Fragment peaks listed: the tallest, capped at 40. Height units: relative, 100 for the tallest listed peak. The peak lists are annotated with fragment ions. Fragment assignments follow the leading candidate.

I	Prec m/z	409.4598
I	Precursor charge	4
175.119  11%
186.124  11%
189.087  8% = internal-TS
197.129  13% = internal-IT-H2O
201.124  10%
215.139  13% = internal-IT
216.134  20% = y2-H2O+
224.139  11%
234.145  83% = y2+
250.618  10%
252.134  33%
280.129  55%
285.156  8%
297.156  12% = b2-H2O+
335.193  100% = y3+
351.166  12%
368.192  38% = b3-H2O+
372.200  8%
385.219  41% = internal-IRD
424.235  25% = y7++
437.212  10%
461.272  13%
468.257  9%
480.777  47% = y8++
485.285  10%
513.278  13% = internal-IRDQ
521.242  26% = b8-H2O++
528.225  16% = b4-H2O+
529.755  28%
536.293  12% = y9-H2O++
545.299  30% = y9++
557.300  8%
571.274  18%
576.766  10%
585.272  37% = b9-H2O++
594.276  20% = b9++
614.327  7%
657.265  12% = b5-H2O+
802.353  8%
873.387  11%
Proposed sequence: EK[+57.0215]AC[+57.0215]EIRDQITSK
Estimated confidence: uncertain
Close rivals: [+57.0215]-EKAC[+57.0215]EIRDQITSK (outside chance); E[+57.0215]KAC[+57.0215]EIRDQITSK (outside chance)
These differ only in where the modification sits.
Observed mass: 1633.810 Da

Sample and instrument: The sample was sourced from Homo sapiens. Digest: trypsin. Measurements were performed with Orbitrap Exploris 480 as the instrument. Multiply charged fragments may be listed at their singly charged m/z, since the data were charge-deconvoluted.